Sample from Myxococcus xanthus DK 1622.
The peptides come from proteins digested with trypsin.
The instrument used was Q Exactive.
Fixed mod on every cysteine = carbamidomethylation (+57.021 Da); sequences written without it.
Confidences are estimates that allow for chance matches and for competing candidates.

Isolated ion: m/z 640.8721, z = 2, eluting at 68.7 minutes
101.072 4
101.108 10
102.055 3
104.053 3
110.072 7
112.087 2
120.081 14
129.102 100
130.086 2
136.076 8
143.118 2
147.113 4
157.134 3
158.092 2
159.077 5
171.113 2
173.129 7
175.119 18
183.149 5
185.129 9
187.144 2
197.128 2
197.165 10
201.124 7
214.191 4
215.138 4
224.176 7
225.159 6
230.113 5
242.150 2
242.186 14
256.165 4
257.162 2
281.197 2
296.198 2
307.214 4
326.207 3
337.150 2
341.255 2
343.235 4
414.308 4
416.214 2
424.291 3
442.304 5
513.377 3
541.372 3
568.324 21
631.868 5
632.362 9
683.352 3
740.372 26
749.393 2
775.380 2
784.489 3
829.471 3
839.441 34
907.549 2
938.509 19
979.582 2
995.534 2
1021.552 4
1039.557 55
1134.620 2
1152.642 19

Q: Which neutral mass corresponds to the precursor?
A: 1279.730 Da, found by subtracting 1.00728 from the m/z and multiplying the difference by 2.

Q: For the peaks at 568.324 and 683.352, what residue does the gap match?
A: Gap: 115.028 | Match: aspartate (D) | Residue mass: 115.027

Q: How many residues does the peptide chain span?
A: The peptide is 11 residues long.

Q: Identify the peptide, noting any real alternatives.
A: KLTVVGDFFVR (very high, 99%)

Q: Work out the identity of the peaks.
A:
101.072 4 unknown
101.108 10 a1
102.055 3 unknown
104.053 3 unknown
110.072 7 unknown
112.087 2 immonium R-NH3
120.081 14 immonium F
129.102 100 unknown
130.086 2 unknown
136.076 8 unknown
143.118 2 unknown
147.113 4 unknown
157.134 3 unknown
158.092 2 y1-NH3
159.077 5 unknown
171.113 2 unknown
173.129 7 int. TV-CO
175.119 18 y1
183.149 5 unknown
185.129 9 unknown
187.144 2 int. LT-CO
197.128 2 int. LT-H2O
197.165 10 unknown
201.124 7 int. TV
214.191 4 a2
215.138 4 int. LT
224.176 7 b2-H2O
225.159 6 b2-NH3
230.113 5 unknown
242.150 2 unknown
242.186 14 b2
256.165 4 int. VVG
257.162 2 y2-NH3
281.197 2 unknown
296.198 2 unknown
307.214 4 unknown
326.207 3 b3-NH3
337.150 2 unknown
341.255 2 unknown
343.235 4 b3
414.308 4 a4
416.214 2 unknown
424.291 3 b4-H2O
442.304 5 b4
513.377 3 a5
541.372 3 b5
568.324 21 y4
631.868 5 precursor-H2O++
632.362 9 precursor-NH3++
683.352 3 y5
740.372 26 y6
749.393 2 unknown
775.380 2 unknown
784.489 3 unknown
829.471 3 unknown
839.441 34 y7
907.549 2 unknown
938.509 19 y8
979.582 2 unknown
995.534 2 unknown
1021.552 4 y9-H2O
1039.557 55 y9
1134.620 2 unknown
1152.642 19 y10